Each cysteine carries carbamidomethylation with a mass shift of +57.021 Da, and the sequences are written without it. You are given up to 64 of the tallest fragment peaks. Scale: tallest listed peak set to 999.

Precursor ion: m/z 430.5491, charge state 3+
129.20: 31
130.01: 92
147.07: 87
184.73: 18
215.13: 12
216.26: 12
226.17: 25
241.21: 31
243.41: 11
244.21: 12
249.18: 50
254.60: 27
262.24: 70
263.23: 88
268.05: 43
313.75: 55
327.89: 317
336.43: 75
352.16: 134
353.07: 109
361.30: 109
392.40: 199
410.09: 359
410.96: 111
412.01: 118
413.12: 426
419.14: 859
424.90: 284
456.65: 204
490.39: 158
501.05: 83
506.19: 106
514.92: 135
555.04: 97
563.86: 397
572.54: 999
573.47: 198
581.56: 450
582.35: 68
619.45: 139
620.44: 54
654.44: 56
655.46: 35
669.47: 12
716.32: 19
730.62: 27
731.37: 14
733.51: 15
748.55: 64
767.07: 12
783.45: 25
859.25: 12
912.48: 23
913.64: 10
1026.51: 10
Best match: KRQEEEEVDK (confidence 0.99)
Mods: none
Formula: C52H88N16O22
Monoisotopic mass: 1288.6259 Da
Precursor mass error: -0.3 ppm
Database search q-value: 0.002
Protein match: G protein pathway suppressor 2 (GPS2, Q13227)
Protein's organism: Homo sapiens
Interpreted peaks: {"b9++": 572.54, "y9++": 581.56, "b3": 413.12, "precursor-H2O+++": 424.90, "b7-H2O++ or b7-NH3++": 456.65, "y4": 490.39, "y5": 619.45, "b8++": 514.92, "y3": 361.30, "b8-H2O++ or b8-NH3++": 506.19, "y1": 147.07, "b5++": 336.43, "y2": 262.24, "y6": 748.55, "b5-NH3": 654.44, "y5 isotope": 620.44, "y1-H2O": 129.20, "b6-NH3": 783.45, "b7-NH3": 912.48, "b7-NH3 isotope": 913.64}

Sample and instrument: Sampled organism(s): Homo sapiens. Sample details: strain: MCF-7; material: cells; extract: immunoprecipitate, in-gel trypsin digest. Proteolytic enzyme: trypsin. Low-resolution MS/MS; allow 0.5 m/z on fragment masses.